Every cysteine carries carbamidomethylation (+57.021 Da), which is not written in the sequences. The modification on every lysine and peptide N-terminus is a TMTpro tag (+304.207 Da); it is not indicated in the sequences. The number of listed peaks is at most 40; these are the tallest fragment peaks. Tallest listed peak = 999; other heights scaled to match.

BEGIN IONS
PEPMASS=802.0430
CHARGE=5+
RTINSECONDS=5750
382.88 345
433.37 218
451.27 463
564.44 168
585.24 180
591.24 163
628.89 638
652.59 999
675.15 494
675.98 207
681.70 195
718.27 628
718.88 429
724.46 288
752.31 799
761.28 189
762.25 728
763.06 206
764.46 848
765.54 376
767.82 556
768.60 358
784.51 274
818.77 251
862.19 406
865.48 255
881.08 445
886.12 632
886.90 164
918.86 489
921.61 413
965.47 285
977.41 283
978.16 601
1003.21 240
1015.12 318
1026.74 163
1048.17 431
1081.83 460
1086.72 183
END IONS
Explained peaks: 451.27 y1 +K, 764.46 y4 +PSE, 382.88 y4²⁺, 865.48 y5 +T, 818.77 y12²⁺, 862.19 y13²⁺ +S, 918.86 y14²⁺ +I, 1026.74 y16²⁺ +SE, 761.28 b9²⁺, 886.12 b11²⁺ +SY, 978.16 b13²⁺ +LA, 433.37 y5²⁺ or y1-H2O, 765.54 y4+i
Peptide: KILGQEGDASYLASEISTWDGVIVTPSEK
Certainty: 90%
Modifications: only the fixed ones
Chemical formula: C161[13C]21H292N36[15N]6O57
Precursor mass error: +0.4 ppm
Matched intensity: 33%
Cleavages seen: 9 of 28
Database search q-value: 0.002
Protein: Interleukin enhancer-binding factor 2 (ILF2, Q12905)
Position in protein: 328-356
Protein's organism: Homo sapiens
Observed mass: 4005.179 Da
Order taken from the database: K1-A9, S10-Y11, L12-A13, S14-E15, T18-V24, P26-E28

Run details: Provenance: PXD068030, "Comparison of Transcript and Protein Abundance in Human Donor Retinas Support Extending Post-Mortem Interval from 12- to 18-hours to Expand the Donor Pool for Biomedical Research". The analysed material came from Homo sapiens. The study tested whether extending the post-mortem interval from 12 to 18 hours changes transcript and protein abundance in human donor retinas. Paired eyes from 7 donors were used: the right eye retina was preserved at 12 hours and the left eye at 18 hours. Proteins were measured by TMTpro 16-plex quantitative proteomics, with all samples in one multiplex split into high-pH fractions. Recorded for this sample: material: retina (macular punch inferior to fovea); mixed in multiplex: post-mortem interval 12 h and 18 h, 7 donors; fraction: high pH fraction 30% acetonitrile. Enzymatic digestion was performed using trypsin. The fragmentation method was CID, and the measurements were made on Orbitrap Eclipse. MS2 resolution: low (0.5 m/z tolerance).